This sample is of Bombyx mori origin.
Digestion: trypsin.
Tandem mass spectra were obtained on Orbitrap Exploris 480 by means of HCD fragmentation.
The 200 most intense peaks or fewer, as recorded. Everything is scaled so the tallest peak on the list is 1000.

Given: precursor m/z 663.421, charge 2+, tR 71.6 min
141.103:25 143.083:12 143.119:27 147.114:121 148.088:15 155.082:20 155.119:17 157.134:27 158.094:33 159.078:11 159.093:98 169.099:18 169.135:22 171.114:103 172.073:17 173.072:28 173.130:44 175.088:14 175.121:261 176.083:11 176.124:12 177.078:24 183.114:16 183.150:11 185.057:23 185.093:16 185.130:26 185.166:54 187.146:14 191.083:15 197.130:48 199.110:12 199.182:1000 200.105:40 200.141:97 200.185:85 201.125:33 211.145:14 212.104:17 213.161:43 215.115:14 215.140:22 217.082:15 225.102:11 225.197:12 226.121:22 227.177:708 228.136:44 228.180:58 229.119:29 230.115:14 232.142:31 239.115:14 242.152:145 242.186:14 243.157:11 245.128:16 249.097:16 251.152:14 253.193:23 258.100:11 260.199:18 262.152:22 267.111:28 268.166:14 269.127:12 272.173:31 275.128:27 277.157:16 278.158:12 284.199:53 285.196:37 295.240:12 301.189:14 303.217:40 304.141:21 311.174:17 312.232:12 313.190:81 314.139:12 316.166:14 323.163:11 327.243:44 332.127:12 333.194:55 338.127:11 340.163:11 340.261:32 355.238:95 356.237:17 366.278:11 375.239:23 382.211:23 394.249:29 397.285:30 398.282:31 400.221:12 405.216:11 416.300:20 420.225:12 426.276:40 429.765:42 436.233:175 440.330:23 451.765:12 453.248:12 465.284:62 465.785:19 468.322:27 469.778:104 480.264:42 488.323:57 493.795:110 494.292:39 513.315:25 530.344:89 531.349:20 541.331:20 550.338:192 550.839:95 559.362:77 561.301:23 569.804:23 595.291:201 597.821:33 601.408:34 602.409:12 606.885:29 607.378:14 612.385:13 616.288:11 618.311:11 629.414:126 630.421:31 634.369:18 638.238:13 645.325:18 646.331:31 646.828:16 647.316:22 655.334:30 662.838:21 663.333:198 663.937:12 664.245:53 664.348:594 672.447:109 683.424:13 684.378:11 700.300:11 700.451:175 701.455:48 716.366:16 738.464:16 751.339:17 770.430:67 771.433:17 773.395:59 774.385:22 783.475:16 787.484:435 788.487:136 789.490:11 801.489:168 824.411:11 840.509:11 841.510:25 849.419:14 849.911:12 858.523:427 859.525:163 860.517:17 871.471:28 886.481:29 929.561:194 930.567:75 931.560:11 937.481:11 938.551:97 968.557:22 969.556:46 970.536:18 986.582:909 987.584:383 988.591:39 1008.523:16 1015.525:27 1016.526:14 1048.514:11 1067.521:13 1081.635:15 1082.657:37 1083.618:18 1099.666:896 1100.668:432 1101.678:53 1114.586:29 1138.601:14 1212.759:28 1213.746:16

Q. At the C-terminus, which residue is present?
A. R, that is, arginine.

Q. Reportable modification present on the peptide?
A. The answer is no.

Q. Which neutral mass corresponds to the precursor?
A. It comes to 1324.827 Da, via (m/z − 1.00728) × 2.

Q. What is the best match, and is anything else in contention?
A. IILGAASAVNLKR (prob. 99%)

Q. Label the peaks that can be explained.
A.
- internal-AA, 143.083
- internal-LG-CO, 143.119
- y1-NH3, 158.094
- internal-AS, 159.078
- internal-LG, 171.114
- y1, 175.121
- y1 13C, 176.124
- a2, 199.182
- internal-GAA, 200.105
- internal-NL-CO, 200.141
- a2 13C, 200.185
- internal-AAS-H2O, 212.104
- b2, 227.177
- internal-NL, 228.136
- b2 13C, 228.180
- internal-AAS, 230.115
- internal-LGA, 242.152
- internal-LK, 242.186
- internal-LGA 13C, 243.157
- internal-ILG, 284.199
- y2, 303.217
- internal-LGAA, 313.190
- b3, 340.261
- internal-ILGA, 355.238
- y7 2+, 394.249
- b4, 397.285
- y3, 416.300
- y8 2+, 429.765
- a5, 440.330
- y9 2+, 465.284
- y9 2+ 13C, 465.785
- b5, 468.322
- y10 2+, 493.795
- y10 2+ 13C, 494.292
- y4-NH3, 513.315
- y4, 530.344
- y4 13C, 531.349
- y11-H2O 2+, 541.331
- y11 2+, 550.338
- y11 2+ 13C, 550.839
- y12 2+, 606.885
- y5-NH3, 612.385
- y5, 629.414
- y5 13C, 630.421
- y6-NH3, 683.424
- y6, 700.451
- y6 13C, 701.455
- y7, 787.484
- y7 13C, 788.487
- y7 13C2, 789.490
- y8-H2O, 840.509
- y8, 858.523
- y8 13C, 859.525
- y9, 929.561
- y9 13C, 930.567
- y10-NH3, 969.556
- y10, 986.582
- y10 13C, 987.584
- y10 13C2, 988.591
- y11, 1099.666
- y11 13C, 1100.668
- y11 13C2, 1101.678
- y12, 1212.759

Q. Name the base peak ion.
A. The peak at m/z 199.182 is assigned to a2, which represents the first 2 residues (II), charge 1+, minus CO.